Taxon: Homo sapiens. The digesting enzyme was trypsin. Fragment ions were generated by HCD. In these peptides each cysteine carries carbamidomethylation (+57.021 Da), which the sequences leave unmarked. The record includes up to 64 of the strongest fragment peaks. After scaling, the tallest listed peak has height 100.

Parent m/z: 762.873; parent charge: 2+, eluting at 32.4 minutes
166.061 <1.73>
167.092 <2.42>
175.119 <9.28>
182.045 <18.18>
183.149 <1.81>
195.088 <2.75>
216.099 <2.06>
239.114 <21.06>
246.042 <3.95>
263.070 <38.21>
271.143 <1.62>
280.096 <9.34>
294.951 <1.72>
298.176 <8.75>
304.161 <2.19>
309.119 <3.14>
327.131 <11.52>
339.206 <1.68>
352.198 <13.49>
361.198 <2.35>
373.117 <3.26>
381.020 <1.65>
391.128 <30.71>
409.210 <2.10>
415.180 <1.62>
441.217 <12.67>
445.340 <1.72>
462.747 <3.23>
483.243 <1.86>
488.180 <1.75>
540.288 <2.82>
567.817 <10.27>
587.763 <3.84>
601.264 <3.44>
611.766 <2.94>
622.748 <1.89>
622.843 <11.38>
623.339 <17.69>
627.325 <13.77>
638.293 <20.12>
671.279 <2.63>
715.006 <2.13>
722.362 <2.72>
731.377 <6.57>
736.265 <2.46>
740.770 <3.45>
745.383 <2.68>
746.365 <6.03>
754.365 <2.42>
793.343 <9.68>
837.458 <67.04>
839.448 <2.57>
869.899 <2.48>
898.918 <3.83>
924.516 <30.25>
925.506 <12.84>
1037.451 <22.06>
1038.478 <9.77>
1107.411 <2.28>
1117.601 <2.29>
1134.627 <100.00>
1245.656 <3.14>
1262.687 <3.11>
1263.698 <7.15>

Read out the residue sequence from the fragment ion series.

Neutral precursor mass: 1523.731 Da, from m/z 762.873 at charge 2+.

y series | from C-terminus | start H2O + H+ (19.018):
y1 175.119: +156.101 = R
y2 304.161: +129.042 = E
y3 441.217: +137.056 = H
y4 540.288: +99.071 = V
y5 627.325: +87.037 = S
y7 837.458: +210.133 = a gap that may be L/I + P (this step gives no order)
y(n) 1134.627: +297.169 = residues left unassigned
y(n) 1262.687: +128.060 = Q
Whole peptide (MH+) minus the last y ion: 262.05 = a gap that may be D + M(+15.99) (this step gives no order)

Series: b; read from: N-terminus; start: a proton (1.007):
b2 263.070: +262.063 = a gap that may be D + M(+15.99), or M + M (this step gives no order)
b3 391.128: +128.058 = Q
b4 488.180: +97.052 = P
b5 601.264: +113.084 = L/I

Across the two ladders, b 601.264 to the complement of y 837.458: 87.02 = S

Result: <262.063>QPLS<210.133>SVHER, incomplete where a mass is shown. Leu and Ile weigh the same, so both are written L.

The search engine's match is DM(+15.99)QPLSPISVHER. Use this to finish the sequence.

DM(+15.99) weighs 262.062, for the gap of 262.063.
PI weighs 210.137, for the gap of 210.133.
The peptide's calculated mass is 1523.740 Da.

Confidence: 0.99
Matched peaks: 1134.627 is y10 | 837.458 is y7 | 263.070 is b2 | 391.128 is b3 | 623.339 is y11-NH3²⁺ | 627.325 is y5 | 441.217 is y3 | 327.131 is b3-CH4SO | 622.843 is y11-H2O²⁺ | 567.817 is y10²⁺ | 175.119 is y1 | 298.176 is internal PLS | 601.264 is b5 | 373.117 is b3-H2O | 462.747 is y8²⁺ | 1245.656 is y11-NH3 | 1262.687 is y11 | 540.288 is y4 | 754.365 is prec-NH3²⁺ | 1117.601 is y10-NH3 | 304.161 is y2 | 488.180 is b4